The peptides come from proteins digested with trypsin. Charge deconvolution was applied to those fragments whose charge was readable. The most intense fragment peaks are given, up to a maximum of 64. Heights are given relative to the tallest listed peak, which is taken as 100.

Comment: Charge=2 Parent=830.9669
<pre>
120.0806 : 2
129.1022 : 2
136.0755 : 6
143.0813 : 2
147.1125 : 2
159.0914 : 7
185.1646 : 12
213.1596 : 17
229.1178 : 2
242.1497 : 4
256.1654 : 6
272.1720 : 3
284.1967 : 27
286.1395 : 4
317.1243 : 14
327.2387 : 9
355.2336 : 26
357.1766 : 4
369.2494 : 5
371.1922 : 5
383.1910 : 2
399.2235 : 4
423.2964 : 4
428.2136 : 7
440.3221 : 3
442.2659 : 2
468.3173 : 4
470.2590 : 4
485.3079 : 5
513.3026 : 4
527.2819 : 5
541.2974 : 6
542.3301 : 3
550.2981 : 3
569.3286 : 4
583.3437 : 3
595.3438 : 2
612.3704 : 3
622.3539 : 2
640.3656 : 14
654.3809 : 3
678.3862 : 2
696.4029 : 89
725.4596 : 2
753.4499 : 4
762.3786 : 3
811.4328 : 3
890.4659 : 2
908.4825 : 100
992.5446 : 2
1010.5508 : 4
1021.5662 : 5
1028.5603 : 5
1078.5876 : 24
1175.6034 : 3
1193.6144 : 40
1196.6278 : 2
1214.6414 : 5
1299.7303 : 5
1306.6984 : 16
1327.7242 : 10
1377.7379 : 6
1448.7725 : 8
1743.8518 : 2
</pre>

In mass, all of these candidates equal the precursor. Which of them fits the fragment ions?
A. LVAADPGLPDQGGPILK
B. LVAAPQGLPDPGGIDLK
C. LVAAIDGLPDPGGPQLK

The answer is C. A count of matched b and y ions gives 8 for A, 8 for B and 19 for C.

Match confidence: 99%
Peak identities:
m/z 129.1022: y1-H2O
m/z 143.0813: int(AA)
m/z 147.1125: y1
m/z 185.1646: a2
m/z 213.1596: b2
m/z 229.1178: int(ID)
m/z 242.1497: int(QL)
m/z 256.1654: int(AAI)
m/z 284.1967: b3
m/z 286.1395: int(IDG)
m/z 327.2387: a4
m/z 355.2336: b4
m/z 357.1766: int(AIDG)
m/z 371.1922: int(AAID)
m/z 383.1910: int(DGLP)
m/z 399.2235: int(IDGL)
m/z 440.3221: a5
m/z 468.3173: b5
m/z 485.3079: y4
m/z 542.3301: y5
m/z 550.2981: int(PGGPQL)
m/z 583.3437: b6
m/z 612.3704: a7
m/z 622.3539: b7-H2O
m/z 640.3656: b7
m/z 696.4029: y7
m/z 725.4596: a8
m/z 753.4499: b8
m/z 811.4328: y8
m/z 890.4659: y9-H2O
m/z 908.4825: y9
m/z 1021.5662: y10
m/z 1078.5876: y11
m/z 1175.6034: y12-H2O
m/z 1193.6144: y12
m/z 1306.6984: y13
m/z 1377.7379: y14
m/z 1448.7725: y15